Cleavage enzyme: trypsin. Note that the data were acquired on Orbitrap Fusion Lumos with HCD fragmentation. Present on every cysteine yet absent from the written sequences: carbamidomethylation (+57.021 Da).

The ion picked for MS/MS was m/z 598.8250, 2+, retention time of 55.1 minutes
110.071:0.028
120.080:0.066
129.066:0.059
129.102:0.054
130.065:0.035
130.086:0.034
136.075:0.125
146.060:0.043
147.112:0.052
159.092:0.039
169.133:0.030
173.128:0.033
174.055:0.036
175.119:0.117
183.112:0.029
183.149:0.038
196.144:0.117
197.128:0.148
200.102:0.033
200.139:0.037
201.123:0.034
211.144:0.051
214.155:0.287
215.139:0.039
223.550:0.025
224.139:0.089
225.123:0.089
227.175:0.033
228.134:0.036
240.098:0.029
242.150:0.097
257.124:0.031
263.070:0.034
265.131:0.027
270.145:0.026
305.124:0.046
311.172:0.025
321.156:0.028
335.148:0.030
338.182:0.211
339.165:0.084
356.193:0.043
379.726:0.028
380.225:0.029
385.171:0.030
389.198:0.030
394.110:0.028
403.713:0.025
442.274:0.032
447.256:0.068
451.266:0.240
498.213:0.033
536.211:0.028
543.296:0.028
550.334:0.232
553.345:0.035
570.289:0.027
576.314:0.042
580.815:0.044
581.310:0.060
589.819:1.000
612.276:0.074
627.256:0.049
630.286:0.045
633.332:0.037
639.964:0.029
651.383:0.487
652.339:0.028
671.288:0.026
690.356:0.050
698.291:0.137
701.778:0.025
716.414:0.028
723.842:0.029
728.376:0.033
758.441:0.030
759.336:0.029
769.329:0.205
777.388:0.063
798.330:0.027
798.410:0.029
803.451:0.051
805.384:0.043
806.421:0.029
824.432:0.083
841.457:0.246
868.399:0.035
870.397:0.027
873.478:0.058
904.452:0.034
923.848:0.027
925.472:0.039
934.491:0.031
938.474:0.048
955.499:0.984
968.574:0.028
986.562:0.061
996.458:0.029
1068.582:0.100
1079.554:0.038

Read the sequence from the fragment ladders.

At charge 2+, a precursor m/z of 598.8250 gives a neutral mass of 1195.635 Da.

y ions read from the C-terminal end; the starting point is water plus a proton (19.018):
y1 175.119: +156.101 = R
y2 338.182: +163.063 = Y
y3 451.266: +113.084 = L/I
y4 550.334: +99.068 = V
y5 651.383: +101.049 = T
y6 841.457: +190.074 = W(+3.99)
y7 955.499: +114.042 = N
y8 1068.582: +113.083 = L/I
Remaining mass between the last y ion and MH+: 128.06 = Q

b series, N-terminal end first, starting from the mass of a proton (1.007):
b2 242.150: +241.143 = tentatively L/I + Q, order unknown
b3 356.193: +114.043 = N

The sequence assigned to this spectrum is QINW(+3.99)TVLYR, and its computed mass is 1195.635 Da. Telling L from I takes more than these masses.

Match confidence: 90%
Fragment matches: 136.075: immonium Y | 159.092: immonium W | 173.128: internal-TV-CO | 175.119: y1 | 183.112: internal-TV-H2O | 200.139: internal-IN-CO | 201.123: internal-TV | 214.155: a2 | 224.139: b2-H2O | 225.123: b2-NH3 | 228.134: internal-IN | 242.150: b2 | 305.124: internal-NW(+3.99) | 321.156: y2-NH3 | 338.182: y2 | 339.165: b3-NH3 | 356.193: b3 | 451.266: y3 | 550.334: y4 | 589.819: prec-H2O^2 | 630.286: b5-NH3 | 651.383: y5 | 728.376: b6-H2O | 824.432: y6-NH3 | 841.457: y6 | 938.474: y7-NH3 | 955.499: y7 | 1068.582: y8